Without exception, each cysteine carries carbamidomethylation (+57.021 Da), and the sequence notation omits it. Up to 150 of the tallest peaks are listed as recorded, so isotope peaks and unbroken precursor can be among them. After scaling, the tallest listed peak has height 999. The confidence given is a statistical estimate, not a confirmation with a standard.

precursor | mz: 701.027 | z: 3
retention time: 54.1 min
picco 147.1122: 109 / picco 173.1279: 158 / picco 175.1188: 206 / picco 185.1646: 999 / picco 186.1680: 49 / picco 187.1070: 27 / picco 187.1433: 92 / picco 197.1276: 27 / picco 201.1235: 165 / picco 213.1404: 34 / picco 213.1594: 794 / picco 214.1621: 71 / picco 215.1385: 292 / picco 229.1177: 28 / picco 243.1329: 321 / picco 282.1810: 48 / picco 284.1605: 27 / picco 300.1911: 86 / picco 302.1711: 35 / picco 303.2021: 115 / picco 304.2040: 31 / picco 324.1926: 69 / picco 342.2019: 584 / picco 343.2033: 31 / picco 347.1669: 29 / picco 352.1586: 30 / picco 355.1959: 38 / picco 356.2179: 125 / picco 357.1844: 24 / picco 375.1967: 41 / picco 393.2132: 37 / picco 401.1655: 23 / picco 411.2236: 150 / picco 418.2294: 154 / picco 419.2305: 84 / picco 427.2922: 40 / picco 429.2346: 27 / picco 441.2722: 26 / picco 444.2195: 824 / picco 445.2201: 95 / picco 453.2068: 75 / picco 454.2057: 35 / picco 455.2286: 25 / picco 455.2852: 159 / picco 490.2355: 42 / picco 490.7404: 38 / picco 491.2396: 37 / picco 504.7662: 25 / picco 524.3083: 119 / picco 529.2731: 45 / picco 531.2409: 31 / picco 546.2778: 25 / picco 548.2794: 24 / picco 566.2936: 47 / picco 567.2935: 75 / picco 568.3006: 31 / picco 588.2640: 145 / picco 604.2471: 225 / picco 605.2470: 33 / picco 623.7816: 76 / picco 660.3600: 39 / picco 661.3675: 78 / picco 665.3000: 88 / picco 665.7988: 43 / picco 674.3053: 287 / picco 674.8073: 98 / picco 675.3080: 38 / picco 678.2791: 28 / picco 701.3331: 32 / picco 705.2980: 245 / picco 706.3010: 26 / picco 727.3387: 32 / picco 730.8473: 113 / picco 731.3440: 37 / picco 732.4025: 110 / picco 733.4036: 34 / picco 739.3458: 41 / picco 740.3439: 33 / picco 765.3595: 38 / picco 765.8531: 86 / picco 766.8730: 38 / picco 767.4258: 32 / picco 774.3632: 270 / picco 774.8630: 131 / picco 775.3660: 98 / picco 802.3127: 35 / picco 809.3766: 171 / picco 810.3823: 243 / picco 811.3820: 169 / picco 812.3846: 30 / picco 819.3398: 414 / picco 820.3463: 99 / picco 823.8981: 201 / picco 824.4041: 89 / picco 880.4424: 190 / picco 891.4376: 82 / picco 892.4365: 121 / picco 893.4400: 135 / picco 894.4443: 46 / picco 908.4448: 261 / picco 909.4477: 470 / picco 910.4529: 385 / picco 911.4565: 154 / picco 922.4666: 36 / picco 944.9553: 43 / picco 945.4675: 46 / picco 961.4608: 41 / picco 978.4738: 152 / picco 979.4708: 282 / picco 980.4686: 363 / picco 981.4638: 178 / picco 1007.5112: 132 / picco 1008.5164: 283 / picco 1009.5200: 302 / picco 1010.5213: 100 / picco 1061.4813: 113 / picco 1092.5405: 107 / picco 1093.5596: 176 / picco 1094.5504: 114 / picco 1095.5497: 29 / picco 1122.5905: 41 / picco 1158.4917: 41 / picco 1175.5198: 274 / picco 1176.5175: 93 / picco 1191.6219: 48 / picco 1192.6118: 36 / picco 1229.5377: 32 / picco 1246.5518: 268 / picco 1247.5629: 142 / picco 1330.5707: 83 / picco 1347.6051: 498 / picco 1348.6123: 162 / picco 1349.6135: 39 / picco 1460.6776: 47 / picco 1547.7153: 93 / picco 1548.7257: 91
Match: VLELVSITANK[+114.0429]NTCPGDR (0.99)
Modifications: a diglycine remnant of ubiquitin on K11; Formula: C87H149N27O31S; Explained intensity: 61%; Organism: Mus musculus; Order not shown by the fragments: V1-L2, G16-D17
Interpreted peaks:
173.1279,internal-SI-CO
175.1188,y1+
185.1646,a2+
186.1680,a2+ M+1
187.1070,internal-VS
187.1433,internal-IT-CO
197.1276,internal-IT-H2O
201.1235,internal-SI
213.1594,b2+
214.1621,b2+ M+1
215.1385,internal-IT
243.1329,internal-LE
282.1810,internal-LVS-H2O
284.1605,internal-SIT-H2O
300.1911,internal-LVS
302.1711,internal-SIT
324.1926,b3-H2O+
342.2019,b3+
343.2033,b3+ M+1
347.1669,y3+
356.2179,internal-LEL
357.1844,internal-NK[+114.0429]
401.1655,y7-H2O++
427.2922,a4+
429.2346,internal-ELVS
444.2195,y4+
445.2201,y4+ M+1
455.2852,b4+
529.2731,internal-TANK[+114.0429]
531.2409,y8++
588.2640,y9++
604.2471,y5+
605.2470,y5+ M+1
623.7816,y10++
665.3000,y11-H2O++
665.7988,y11-H2O++ M+1
674.3053,y11++
674.8073,y11++ M+1
675.3080,y11++ M+2
705.2980,y6+
706.3010,y6+ M+1
730.8473,y12++
731.3440,y12++ M+1
765.3595,y13-H2O++
765.8531,y13-NH3++
774.3632,y13++
774.8630,y13++ M+1
775.3660,y13++ M+2
802.3127,y7-NH3+
819.3398,y7+
820.3463,y7+ M+1
823.8981,y14++
824.4041,y14++ M+1
880.4424,y15++
944.9553,y16++
1061.4813,y8+
1158.4917,y9-NH3+
1175.5198,y9+
1176.5175,y9+ M+1
1229.5377,y10-NH3+
1246.5518,y10+
1247.5629,y10+ M+1
1330.5707,y11-NH3+
1347.6051,y11+
1348.6123,y11+ M+1
1349.6135,y11+ M+2
1460.6776,y12+
1547.7153,y13+
1548.7257,y13+ M+1

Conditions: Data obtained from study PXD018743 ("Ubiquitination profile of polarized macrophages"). Sample origin: Mus musculus. Sample conditions: material: macrophages; treatment: interleukin-4; extract: K-ε-GG ubiquitin remnant peptide enrichment. Protease used: trypsin. For these measurements the instrument was Q Exactive and fragmentation was done by HCD.